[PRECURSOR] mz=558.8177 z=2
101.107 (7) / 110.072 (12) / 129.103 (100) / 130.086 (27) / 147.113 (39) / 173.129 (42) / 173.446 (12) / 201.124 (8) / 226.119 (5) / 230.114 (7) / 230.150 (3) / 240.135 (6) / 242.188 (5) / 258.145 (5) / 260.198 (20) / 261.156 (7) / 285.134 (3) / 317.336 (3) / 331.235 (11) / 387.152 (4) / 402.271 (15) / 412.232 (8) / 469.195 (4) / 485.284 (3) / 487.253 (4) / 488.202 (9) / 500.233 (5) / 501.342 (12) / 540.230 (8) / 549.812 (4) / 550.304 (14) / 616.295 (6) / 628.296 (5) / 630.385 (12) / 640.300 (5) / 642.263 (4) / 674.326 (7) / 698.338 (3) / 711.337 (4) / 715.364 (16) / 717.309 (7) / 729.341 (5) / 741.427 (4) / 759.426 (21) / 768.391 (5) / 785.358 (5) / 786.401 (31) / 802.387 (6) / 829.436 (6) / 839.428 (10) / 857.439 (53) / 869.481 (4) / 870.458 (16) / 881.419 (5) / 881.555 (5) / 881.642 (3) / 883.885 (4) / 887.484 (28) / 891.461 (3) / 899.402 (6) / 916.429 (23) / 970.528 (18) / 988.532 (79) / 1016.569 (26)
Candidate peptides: {"KTQEEVAALK": "confident"}
Elemental formula: C48H85N13O17
Explained intensity: 69%
Cleavages seen: 9 of 9
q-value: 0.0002
Taxon: Homo sapiens
Neutral mass: 1115.621 Da
Ion assignments:
147.113  y1
260.198  y2
331.235  y3
402.271  y4
501.342  y5
630.385  y6
759.426  y7
887.484  y8
988.532  y9
230.150  b2
487.253  b4
616.295  b5
715.364  b6
786.401  b7
857.439  b8
970.528  b9
129.103  y1-H2O
130.086  y1-NH3
242.188  y2-H2O
869.481  y8-H2O
870.458  y8-NH3
698.338  b6-NH3
768.391  b7-H2O
839.428  b8-H2O
101.107  a1
549.812  parent-H2O++
550.304  parent-NH3++
230.114  int(TQ)
387.152  int(QEE)
488.202  int(TQEE)

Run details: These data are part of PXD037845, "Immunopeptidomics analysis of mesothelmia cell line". Sample source (organism): Homo sapiens. HLA class I immunopeptidome of a patient-derived epithelioid mesothelioma cell line, explored to find candidate tumor antigens (cancer testis antigens, endogenous retrovirus-derived and modified peptides) for vaccines. HLA-I peptides were immunoprecipitated from one cell line and fractionated into 10 pooled RP-HPLC fractions, each analysed by LC-MS/MS. No protease digestion was performed before the peptides were measured. Mass spectrometer used: Orbitrap Fusion.